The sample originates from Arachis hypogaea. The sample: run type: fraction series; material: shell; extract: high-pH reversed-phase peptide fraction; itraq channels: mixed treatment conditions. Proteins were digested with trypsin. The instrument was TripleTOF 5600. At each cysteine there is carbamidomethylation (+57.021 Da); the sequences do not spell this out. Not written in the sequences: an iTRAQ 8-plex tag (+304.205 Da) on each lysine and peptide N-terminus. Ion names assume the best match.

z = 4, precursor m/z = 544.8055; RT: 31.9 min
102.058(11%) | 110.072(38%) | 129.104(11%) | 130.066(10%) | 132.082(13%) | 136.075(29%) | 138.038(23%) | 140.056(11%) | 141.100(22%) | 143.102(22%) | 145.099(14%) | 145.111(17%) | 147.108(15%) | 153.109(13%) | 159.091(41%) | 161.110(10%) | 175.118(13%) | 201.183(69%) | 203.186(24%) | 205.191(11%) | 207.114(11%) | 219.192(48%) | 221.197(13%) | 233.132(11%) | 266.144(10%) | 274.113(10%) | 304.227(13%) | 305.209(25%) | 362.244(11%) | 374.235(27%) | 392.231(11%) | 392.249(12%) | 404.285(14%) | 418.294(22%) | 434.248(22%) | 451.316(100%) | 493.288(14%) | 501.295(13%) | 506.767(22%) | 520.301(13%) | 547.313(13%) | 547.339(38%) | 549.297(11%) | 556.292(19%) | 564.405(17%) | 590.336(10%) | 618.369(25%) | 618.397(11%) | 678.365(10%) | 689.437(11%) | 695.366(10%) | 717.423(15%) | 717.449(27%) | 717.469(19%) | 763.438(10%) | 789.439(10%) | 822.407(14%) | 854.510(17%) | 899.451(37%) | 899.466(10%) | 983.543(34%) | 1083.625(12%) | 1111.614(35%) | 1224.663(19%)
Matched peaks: 110.07 = H immonium; 418.29 = b(1); 451.32 = y(1); 547.34 = b(2); 564.41 = y(2); 618.37 = b(3); 678.37 = b(9)++; 717.45 = b(4); 854.51 = b(5); 983.54 = b(6); 1111.61 = b(7)
Top hit: LEAVHEQLMEQIK
Estimated confidence: very high
Alternative assignments: none
PTMs: only the fixed ones
Chemical formula: C82[13C]14H162N24[15N]2O28S
Mass error: -11.7 ppm
Explained intensity: 29%
Backbone bonds with an ion: 10 of 12
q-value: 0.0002
Measured neutral mass: 2175.193 Da
Order not fixed by the main ion series: L8-M9, E10-Q11